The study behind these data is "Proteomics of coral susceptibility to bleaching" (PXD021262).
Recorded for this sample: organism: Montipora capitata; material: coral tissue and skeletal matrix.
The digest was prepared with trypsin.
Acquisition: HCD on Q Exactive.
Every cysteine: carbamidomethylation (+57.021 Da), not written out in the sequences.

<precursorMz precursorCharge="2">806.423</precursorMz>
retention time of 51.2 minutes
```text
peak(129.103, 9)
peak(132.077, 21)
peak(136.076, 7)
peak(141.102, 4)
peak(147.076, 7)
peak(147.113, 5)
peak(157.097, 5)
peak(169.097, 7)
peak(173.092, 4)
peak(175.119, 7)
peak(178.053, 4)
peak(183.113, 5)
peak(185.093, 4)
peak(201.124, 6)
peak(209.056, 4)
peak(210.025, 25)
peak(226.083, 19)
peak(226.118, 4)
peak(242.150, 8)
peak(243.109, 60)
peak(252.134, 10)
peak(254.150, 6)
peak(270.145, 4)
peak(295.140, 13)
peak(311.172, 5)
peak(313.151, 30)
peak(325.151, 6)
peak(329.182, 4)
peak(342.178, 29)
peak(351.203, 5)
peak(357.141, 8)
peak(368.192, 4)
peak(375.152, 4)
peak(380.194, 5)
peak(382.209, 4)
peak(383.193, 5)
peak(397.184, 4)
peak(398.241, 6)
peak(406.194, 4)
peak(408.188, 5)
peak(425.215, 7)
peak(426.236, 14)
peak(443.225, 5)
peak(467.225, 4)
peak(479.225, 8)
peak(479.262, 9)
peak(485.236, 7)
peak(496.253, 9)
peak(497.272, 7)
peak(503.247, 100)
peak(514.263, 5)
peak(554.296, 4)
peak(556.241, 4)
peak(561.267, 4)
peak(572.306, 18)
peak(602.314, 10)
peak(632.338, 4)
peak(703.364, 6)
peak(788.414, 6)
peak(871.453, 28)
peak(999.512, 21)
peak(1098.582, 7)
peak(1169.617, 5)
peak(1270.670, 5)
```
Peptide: NQVTAVGAPATVPSGDK [very high, 99%]
Modified residues: none
Chemical formula: C68H114N20O25
Cleavages seen: 11 of 16
Measured neutral mass: 1610.831 Da
Interpreted peaks: y1+ 147.113, y4+ 406.194, y5+ 503.247, y6+ 602.314, y7+ 703.364, y9+ 871.453, y11+ 999.512, y12+ 1098.582, y13+ 1169.617, y14+ 1270.670, b2+ 243.109, b3+ 342.178, b4+ 443.225, b5+ 514.263, y1-H2O+ 129.103, y5-H2O+ 485.236, b2-NH3+ 226.083, b3-NH3+ 325.151, b4-H2O+ 425.215, b5-H2O+ 496.253, internal AP-CO 141.102, internal VG 157.097, internal AP 169.097, internal TA 173.092, internal VT-H2O 183.113, internal PS 185.093, internal VT 201.124, internal GAP 226.118, internal PAT-H2O 252.134, internal PAT 270.145, internal QVT-H2O 311.172, internal QVT 329.182, internal PSGD 357.141